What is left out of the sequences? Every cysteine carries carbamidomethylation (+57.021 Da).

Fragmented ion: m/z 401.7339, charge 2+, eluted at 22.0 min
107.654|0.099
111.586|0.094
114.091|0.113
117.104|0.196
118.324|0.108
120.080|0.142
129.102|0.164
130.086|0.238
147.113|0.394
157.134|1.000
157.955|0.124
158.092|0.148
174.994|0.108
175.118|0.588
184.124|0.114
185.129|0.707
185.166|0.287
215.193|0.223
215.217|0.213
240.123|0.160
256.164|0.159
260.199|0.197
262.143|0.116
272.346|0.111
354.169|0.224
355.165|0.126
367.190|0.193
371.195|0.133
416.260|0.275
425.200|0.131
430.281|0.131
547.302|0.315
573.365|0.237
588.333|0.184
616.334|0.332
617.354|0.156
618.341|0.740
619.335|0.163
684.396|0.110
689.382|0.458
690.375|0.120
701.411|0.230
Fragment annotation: a2 157.13; y6 618.34; b2 185.13; y1 175.12; y7 689.38; y5 547.30; y4 416.26; b3 256.16; y1-NH3 158.09
Best candidate: LAAMAAVR (0.99)
Mods: none
Molecular formula: C34H63N11O9S
Calculated monoisotopic mass: 801.4531 Da
Precursor error: +0.2 ppm
Matched intensity: 44%
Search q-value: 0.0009
From protein: Chromosome partition protein Smc (smc, P9WGF3)
Protein positions: 884-891
Measured neutral mass: 801.453 Da

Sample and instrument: Taxon: Mycobacterium tuberculosis. Sample conditions: material: cells; medium: Middlebrook 7H9 with OADC; extract: whole-cell lysate, in-gel trypsin digest. Protease: trypsin. Data acquired on Q Exactive.